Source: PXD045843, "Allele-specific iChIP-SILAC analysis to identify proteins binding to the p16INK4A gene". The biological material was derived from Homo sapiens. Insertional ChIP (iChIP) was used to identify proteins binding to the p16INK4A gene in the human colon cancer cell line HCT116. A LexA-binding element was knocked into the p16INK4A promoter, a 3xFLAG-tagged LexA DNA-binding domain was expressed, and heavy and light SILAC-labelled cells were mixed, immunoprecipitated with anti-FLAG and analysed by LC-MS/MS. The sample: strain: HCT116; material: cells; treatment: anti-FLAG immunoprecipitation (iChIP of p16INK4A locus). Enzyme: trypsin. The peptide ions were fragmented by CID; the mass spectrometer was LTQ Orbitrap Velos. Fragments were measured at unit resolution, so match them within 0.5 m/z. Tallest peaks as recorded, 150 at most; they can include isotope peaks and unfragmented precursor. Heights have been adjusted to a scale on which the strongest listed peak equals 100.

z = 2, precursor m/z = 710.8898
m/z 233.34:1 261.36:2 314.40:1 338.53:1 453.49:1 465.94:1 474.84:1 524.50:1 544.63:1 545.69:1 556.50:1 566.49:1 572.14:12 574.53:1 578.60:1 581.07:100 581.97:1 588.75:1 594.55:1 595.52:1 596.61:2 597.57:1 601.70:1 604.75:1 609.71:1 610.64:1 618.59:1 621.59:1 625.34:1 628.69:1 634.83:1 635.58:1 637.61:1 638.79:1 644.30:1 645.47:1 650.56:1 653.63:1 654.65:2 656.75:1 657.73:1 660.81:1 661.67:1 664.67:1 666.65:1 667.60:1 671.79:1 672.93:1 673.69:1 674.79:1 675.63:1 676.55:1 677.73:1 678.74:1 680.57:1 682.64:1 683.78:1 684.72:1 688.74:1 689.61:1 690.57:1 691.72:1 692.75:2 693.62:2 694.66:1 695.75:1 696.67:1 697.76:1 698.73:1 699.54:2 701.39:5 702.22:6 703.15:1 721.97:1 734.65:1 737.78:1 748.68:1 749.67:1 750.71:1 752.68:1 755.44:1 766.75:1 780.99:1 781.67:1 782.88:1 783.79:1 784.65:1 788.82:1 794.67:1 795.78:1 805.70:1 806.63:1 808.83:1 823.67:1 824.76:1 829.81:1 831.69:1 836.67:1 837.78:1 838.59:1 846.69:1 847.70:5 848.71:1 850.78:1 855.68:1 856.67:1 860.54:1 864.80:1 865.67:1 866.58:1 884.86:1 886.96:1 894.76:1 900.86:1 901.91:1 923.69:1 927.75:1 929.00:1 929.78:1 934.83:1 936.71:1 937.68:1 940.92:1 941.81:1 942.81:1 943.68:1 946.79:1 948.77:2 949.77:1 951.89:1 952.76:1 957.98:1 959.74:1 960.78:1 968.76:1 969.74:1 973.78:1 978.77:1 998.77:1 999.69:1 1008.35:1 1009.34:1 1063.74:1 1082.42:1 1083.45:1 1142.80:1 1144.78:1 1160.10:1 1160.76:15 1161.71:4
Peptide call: LFPDTPLALDANK[Label:13C(6)]
Estimated confidence: 0.80
Identified fragments:
847.70,y8+
948.77,y9+
1160.76,y11+
581.07,y11++
654.65,y12++
572.14,y11-H2O++
702.22,precursor-H2O++
848.71,y8+ isotope
949.77,y9+ isotope
1161.71,y11+ isotope